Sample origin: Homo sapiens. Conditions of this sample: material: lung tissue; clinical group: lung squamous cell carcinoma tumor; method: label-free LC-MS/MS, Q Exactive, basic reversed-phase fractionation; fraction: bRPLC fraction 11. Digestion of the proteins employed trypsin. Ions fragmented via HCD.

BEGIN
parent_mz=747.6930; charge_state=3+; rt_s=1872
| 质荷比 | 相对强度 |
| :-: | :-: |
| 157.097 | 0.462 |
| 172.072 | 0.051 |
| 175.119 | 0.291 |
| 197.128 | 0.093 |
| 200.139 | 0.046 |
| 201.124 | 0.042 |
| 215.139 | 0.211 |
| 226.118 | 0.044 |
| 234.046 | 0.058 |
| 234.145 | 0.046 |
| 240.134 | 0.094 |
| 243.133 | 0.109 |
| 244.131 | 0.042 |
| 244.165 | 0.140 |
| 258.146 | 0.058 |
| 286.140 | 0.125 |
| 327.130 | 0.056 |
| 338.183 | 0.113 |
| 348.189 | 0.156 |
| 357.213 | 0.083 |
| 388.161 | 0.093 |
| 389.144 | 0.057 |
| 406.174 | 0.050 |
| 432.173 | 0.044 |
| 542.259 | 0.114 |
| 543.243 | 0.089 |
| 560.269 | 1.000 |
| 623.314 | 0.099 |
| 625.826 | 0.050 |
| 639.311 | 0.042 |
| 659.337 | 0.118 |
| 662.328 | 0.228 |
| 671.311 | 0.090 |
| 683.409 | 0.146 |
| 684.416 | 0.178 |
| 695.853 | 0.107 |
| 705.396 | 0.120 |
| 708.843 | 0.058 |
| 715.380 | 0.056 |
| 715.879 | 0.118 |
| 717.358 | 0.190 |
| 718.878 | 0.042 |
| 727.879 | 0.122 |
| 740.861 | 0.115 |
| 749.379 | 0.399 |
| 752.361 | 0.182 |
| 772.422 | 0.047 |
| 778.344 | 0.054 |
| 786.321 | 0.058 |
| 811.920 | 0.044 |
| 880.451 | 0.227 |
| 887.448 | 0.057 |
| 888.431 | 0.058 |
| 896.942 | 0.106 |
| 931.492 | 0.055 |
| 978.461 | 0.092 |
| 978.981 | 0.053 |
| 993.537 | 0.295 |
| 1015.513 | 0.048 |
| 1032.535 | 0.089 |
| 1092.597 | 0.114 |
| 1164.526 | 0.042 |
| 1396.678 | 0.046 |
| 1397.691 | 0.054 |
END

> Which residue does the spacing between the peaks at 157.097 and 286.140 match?
The gap amounts to 129.043; the matching residue is glutamate (E) at residue mass 129.043.

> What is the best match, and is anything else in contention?
#1 [Carbamyl]-LEYGDNAEKYKDLVPDNSK: 99%

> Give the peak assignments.
b1 = 157.097; y2 = 234.145; a2 = 258.146; b2 = 286.140; int. PDN = 327.130; y3 = 348.189; int. KDL = 357.213; y5-18 = 542.259; y5-17 = 543.243; y5 = 560.269; y6 = 659.337; y7 = 772.422; y8 = 887.448; y16-17^2 = 888.431; y16^2 = 896.942

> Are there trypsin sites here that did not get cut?
The missed-cleavage count is 2, with no cut after K9 and K11.

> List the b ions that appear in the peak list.
b1 and b2.

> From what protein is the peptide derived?
RNA transcription, translation and transport factor protein (RTRAF, Q9Y224), residues 90 to 108.

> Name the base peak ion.
The peak at m/z 560.269 is assigned to y5, which represents the last 5 residues (PDNSK), charge 1+.